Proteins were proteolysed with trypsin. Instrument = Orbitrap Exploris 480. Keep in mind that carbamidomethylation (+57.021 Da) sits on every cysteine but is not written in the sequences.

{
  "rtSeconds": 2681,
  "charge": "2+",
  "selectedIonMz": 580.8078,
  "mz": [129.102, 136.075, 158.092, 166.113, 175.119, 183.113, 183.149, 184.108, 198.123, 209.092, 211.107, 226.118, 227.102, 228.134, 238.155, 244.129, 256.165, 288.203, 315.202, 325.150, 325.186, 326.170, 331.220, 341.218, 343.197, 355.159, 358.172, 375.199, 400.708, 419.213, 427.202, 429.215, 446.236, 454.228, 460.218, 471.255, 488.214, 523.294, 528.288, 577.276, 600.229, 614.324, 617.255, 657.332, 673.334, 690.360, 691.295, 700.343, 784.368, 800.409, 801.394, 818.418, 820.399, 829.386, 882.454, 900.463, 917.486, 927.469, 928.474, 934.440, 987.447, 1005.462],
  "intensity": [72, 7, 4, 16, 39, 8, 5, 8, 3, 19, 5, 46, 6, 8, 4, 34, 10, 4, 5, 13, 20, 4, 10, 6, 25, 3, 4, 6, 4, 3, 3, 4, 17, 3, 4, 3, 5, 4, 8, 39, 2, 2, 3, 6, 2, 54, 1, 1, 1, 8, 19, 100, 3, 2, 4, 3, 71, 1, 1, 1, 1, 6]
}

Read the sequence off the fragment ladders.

Since the precursor at m/z 580.8078 has charge 2+, its neutral mass is 1159.601 Da.

y series | from C-terminus | start H2O + H+ (19.018):
y1 175.119: +156.101 = R
y3 375.199: +200.080 = a gap, perhaps A + E
y4 446.236: +71.037 = A
y5 577.276: +131.040 = M
y6 690.360: +113.084 = L/I
y7 818.418: +128.058 = Q
y8 917.486: +99.068 = V
Last y ion to whole peptide (MH+): 243.12 = a gap, perhaps D + K, or R + S

b series read N-terminus first; origin at a proton (1.007):
b2 244.129: +243.122 = a gap, perhaps D + K, or R + S
b3 343.197: +99.068 = V
b4 471.255: +128.058 = Q

These steps get as far as {243.122}VQLMA{200.080}R, leaving the gaps open. L stands for leucine or isoleucine, which have the same mass.

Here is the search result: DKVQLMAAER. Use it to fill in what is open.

DK accounts for the 243.122 gap (calc. 243.122).
AE accounts for the 200.080 gap (calc. 200.080).
Total: 1159.602 Da calculated, 1159.601 Da from the precursor.

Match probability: 99%
Marked peaks: {"158.09": "y1-NH3", "175.12": "y1", "226.12": "b2-H2O", "227.10": "b2-NH3", "228.13": "internal-VQ", "244.13": "b2", "315.20": "a3", "325.19": "b3-H2O", "326.17": "b3-NH3", "341.22": "internal-VQL", "343.20": "b3", "358.17": "y3-NH3", "375.20": "y3", "400.71": "y7-H2O²⁺", "446.24": "y4", "454.23": "b4-NH3", "471.26": "b4", "523.29": "y9²⁺", "577.28": "y5", "673.33": "y6-NH3", "690.36": "y6", "800.41": "y7-H2O", "801.39": "y7-NH3", "818.42": "y7", "900.46": "y8-NH3", "917.49": "y8"}